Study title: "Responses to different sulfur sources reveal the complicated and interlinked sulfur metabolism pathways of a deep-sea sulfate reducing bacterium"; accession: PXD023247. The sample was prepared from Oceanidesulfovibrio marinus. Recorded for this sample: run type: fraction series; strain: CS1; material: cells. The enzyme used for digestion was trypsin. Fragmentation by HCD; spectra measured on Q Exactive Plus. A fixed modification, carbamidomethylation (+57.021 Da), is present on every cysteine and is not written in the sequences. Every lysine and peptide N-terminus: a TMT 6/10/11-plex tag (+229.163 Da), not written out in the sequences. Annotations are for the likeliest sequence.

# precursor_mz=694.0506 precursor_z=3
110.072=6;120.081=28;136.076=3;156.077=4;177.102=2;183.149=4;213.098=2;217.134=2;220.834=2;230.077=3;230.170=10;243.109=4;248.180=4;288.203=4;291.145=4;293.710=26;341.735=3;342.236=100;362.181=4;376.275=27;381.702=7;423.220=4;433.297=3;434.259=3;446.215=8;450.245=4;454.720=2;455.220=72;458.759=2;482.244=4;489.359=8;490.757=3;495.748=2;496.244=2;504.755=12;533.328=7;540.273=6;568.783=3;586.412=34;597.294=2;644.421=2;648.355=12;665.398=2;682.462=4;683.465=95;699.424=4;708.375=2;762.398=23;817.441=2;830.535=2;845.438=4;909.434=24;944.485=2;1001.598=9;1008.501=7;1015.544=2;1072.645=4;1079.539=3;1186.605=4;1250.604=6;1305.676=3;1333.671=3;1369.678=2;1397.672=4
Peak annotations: 342.236 y4²⁺ | 683.465 y4 | 586.412 y3 | 120.081 imm(F) | 376.275 y1 | 293.710 y3²⁺ | 909.434 b6 | 762.398 b5 | 648.355 b4 | 230.170 tag ion | 1001.598 y8 | 489.359 y2 | 533.328 b3 | 1008.501 b7 | 1250.604 b11 | 1186.605 b11-CH4SO | 243.109 internal AGGG | 1072.645 y9 | 845.438 b6-CH4SO | 1397.672 b12 | 434.259 b2 | 1079.539 b8 | 1333.671 b12-CH4SO | 230.077 internal DN | 830.535 y5 | 708.375 y12-NH3²⁺ | 1369.678 a12 | 1015.544 b8-CH4SO
Top hit: GFVDNM[Oxidation]VAGGGFPPIK, secure
Modifications: oxidation on M6
Formula: C90[13C]8H152N20[15N]2O25S
Error: +3.4 ppm
Bonds covered: 12 of 15
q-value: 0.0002
Order not shown by the fragments: G1-F2